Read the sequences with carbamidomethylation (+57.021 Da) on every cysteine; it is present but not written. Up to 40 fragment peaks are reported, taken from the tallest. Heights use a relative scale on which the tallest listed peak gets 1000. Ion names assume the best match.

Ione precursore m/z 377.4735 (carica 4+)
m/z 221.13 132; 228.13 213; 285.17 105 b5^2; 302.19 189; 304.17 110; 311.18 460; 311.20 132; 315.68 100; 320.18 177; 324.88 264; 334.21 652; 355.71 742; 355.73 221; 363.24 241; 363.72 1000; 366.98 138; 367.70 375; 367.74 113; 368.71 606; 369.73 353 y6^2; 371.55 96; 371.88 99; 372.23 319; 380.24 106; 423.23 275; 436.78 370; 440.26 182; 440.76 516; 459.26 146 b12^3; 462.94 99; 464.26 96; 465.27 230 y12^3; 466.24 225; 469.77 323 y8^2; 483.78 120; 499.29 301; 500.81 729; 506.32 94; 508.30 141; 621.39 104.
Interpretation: IRIGEAEPPRQKL
Probability correct: 40%
Neutral mass: 1505.865 Da

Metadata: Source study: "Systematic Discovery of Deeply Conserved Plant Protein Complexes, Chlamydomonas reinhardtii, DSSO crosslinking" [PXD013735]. Organism: Chlamydomonas reinhardtii. Sample conditions: run type: fraction series; strain: UTEX 90; material: whole-cell native extract; treatment: DSSO crosslinking (0.5 mM, 1 hour); extract: size exclusion chromatography fraction of native extract; fraction: SEC fraction 6. The digesting enzyme was chymotrypsin. Acquired on Orbitrap Fusion Lumos with CID.